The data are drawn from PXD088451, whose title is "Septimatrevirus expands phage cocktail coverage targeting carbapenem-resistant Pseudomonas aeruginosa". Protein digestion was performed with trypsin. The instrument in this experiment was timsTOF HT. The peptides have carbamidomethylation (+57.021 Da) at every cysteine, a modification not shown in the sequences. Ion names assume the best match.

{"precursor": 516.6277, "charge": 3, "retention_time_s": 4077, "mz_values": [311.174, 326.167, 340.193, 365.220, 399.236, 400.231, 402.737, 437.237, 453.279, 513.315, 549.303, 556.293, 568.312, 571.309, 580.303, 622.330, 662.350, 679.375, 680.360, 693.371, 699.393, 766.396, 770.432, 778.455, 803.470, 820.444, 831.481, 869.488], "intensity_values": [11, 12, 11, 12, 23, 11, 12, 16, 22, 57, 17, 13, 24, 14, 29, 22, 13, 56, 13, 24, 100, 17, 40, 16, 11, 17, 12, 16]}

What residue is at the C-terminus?
The residue is arginine (R).

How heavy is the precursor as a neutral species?
1546.861 Da, where the mass equals 3 times (m/z − 1.00728).

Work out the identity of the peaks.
[(400.231, "y(3) +QPR"), (513.315, "y(4) +L"), (699.393, "y(5) +W"), (770.432, "y(6) +A"), (869.488, "y(7) +V"), (340.193, "b(3) +NKP"), (453.279, "b(4) +L"), (679.375, "b(6) +PE"), (778.455, "b(7) +V"), (662.350, "b(6)-NH3"), (831.481, "b(8)-H2O"), (437.237, "int PLPE")]

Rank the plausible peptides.
NKPLPEVAWLQPR [99%]

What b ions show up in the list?
b3, b4, b6 and b7.